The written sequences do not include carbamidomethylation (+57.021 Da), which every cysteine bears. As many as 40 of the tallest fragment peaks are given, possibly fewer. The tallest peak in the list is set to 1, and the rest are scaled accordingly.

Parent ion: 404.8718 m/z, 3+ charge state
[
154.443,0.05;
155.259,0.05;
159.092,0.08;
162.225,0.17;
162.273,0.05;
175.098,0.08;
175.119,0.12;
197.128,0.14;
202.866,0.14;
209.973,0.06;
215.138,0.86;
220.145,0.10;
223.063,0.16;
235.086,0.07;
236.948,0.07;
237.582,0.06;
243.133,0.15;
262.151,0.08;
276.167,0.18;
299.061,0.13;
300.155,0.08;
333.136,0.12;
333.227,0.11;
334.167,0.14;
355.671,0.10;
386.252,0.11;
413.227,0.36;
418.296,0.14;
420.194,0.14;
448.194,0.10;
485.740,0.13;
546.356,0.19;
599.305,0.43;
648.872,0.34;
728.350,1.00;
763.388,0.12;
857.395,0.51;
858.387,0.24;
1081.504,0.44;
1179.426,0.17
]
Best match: LELEEWHTR - secure, 99%
Molecular formula: C54H81N15O17; Calculated mass: 1211.5935 Da; Error: +0.1 ppm; Bond coverage: 7 of 8
Fragment annotation:
[
154.443,0.05 = ?;
155.259,0.05 = ?;
159.092,0.08 = Imm-W;
162.225,0.17 = ?;
162.273,0.05 = ?;
175.098,0.08 = ?;
175.119,0.12 = y(1);
197.128,0.14 = ?;
202.866,0.14 = ?;
209.973,0.06 = ?;
215.138,0.86 = a(2);
220.145,0.10 = ?;
223.063,0.16 = ?;
235.086,0.07 = ?;
236.948,0.07 = ?;
237.582,0.06 = ?;
243.133,0.15 = b(2);
262.151,0.08 = ?;
276.167,0.18 = y(2);
299.061,0.13 = ?;
300.155,0.08 = y(4)++;
333.136,0.12 = ?;
333.227,0.11 = ?;
334.167,0.14 = ?;
355.671,0.10 = y(5)-H2O++;
386.252,0.11 = ?;
413.227,0.36 = y(3);
418.296,0.14 = ?;
420.194,0.14 = y(6)-H2O++;
448.194,0.10 = ?;
485.740,0.13 = y(7)++;
546.356,0.19 = ?;
599.305,0.43 = y(4);
648.872,0.34 = ?;
728.350,1.00 = y(5);
763.388,0.12 = ?;
857.395,0.51 = y(6);
858.387,0.24 = ?;
1081.504,0.44 = y(8)-H2O;
1179.426,0.17 = ?
]

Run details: The sample derives from Carassius carassius. Experimental condition: material: brain; extract: phosphopeptides (TiO2 enrichment). The peptides come from proteins digested with trypsin. Which instrument? Q Exactive.